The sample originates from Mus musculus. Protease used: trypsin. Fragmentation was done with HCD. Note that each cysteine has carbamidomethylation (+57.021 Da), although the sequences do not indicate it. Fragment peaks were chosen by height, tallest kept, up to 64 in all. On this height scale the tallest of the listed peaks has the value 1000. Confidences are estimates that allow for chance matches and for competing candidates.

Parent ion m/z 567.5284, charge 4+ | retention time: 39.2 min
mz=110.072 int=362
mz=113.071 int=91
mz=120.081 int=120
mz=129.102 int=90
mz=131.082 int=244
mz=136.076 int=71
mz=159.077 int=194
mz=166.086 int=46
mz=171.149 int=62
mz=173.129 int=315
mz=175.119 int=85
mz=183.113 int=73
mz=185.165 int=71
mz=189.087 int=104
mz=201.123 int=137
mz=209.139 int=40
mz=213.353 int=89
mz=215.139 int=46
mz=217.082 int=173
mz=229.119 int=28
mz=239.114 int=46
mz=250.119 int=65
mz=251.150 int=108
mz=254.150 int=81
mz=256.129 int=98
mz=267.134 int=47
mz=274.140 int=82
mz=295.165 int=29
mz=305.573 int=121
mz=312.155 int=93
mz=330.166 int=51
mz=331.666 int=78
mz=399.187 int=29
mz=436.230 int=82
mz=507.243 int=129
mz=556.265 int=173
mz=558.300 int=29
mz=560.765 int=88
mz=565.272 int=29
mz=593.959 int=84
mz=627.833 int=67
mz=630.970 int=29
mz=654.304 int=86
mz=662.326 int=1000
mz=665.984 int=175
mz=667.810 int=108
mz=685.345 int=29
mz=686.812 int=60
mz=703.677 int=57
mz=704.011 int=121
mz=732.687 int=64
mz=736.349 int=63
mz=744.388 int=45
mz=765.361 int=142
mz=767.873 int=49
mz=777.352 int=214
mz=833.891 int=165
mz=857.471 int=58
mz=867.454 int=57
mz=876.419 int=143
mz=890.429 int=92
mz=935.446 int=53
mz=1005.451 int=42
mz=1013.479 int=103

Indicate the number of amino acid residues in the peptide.
Number of residues: 19.

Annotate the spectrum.
175.119	y1 +R
436.230	y3 +NF
565.272	y4 +E
662.326	y5 +P
331.666	y5 2+
777.352	y6 +D
876.419	y7 +V
1013.479	y8 +H
507.243	y8 2+
627.833	y10 2+ +KL
685.345	y11 2+ +D
765.361	y12 2+ +C
833.891	y13 2+ +H
556.265	y13 3+
890.429	y14 2+ +L
593.959	y14 3+
665.984	y16 3+ +SE
703.677	y17 3+ +L
732.687	y18 3+ +S
159.077	b2 +AS
254.150	b3-H2O
131.082	a2
173.129	int SL-CO
183.113	int SL-H2O
189.087	int SE-CO
201.123	int SL
217.082	int SE
251.150	int LH
312.155	int VDP
330.166	int LSE
110.072	imm H
120.081	imm F
704.011	y17 3+ iso1

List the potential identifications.
ASLSELHCDKLHVDPENFR (prob. 99%)

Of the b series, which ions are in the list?
b2.

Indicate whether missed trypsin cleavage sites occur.
1, C-terminal to K10.

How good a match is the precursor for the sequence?
Expected m/z 567.5273; deviation +2.0 ppm.

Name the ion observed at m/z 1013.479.
Assignment for m/z 1013.479: y8, i.e. the last 8 residues (HVDPENFR), charge 1+.